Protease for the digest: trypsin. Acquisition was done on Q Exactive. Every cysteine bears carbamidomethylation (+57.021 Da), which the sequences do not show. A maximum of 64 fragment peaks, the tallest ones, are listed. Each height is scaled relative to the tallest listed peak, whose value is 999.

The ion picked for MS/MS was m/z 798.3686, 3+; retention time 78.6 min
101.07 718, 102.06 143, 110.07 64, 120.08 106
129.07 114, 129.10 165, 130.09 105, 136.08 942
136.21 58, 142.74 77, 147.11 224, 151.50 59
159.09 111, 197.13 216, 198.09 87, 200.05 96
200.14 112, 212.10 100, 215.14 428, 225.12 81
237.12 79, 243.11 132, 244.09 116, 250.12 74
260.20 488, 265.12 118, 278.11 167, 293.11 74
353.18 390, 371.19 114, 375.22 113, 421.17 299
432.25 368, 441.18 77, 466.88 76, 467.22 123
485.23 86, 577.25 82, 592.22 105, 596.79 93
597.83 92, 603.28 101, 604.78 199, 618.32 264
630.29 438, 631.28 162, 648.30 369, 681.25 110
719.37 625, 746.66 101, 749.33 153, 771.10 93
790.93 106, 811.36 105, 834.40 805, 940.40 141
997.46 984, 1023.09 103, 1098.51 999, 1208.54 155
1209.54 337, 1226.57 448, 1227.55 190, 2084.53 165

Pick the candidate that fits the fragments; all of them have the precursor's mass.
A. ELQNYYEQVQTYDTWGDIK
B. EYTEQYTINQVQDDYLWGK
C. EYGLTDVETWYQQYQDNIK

Answer: A

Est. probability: 99%
Interpreted peaks:
imm Q: 101.07
a1: 102.06
y1-H2O: 129.10
y1-NH3: 130.09
imm Y: 136.08
y1: 147.11
imm W: 159.09
a2: 215.14
b2-H2O: 225.12
internal TY-CO: 237.12
internal QN: 243.11
internal NY-CO: 250.12
y2: 260.20
internal TY: 265.12
internal NY: 278.11
internal YE: 293.11
b3-H2O: 353.18
b3: 371.19
y3: 375.22
internal YEQ: 421.17
y4: 432.25
internal NYY: 441.18
b4-H2O: 467.22
b4: 485.23
y10-H2O^2: 604.78
y5: 618.32
b5-H2O: 630.29
b5-NH3: 631.28
b5: 648.30
y6: 719.37
b6: 811.36
y7: 834.40
b7: 940.40
y8: 997.46
y9: 1098.51
y10-H2O: 1208.54
y10-NH3: 1209.54
y10: 1226.57